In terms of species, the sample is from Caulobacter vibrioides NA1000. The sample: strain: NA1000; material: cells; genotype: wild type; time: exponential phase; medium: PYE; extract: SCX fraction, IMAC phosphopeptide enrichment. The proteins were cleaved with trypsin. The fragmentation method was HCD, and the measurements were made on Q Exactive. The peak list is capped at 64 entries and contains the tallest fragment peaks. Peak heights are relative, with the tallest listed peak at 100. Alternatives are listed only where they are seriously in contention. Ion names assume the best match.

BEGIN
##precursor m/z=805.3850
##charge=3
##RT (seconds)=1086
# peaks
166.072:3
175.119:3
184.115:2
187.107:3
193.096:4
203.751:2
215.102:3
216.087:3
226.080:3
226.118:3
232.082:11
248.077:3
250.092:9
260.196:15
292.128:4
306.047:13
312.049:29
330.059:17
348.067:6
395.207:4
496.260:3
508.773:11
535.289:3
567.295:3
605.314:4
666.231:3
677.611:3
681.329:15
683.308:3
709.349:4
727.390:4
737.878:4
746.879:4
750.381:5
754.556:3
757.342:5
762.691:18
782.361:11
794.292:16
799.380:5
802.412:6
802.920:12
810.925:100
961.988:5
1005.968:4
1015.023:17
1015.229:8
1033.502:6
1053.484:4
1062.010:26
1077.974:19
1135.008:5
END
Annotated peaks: 260.196 y2 +LK, 508.773 y9 2+, 810.925 y14 2+, 1033.502 y19 2+, 1062.010 y20 2+ +G, 762.691 y21 3+ +Y, 292.128 b3 +AGY, 794.292 b9, 1077.974 b21 2+, 802.412 y14-NH3 2+, 1053.484 y20-NH3 2+, 799.380 precursor-H2O 3+, 605.314 int. PRVHD
Assignment: AGYGGSADDPRVHDAERAEAELK
Assignment confidence: low, 60%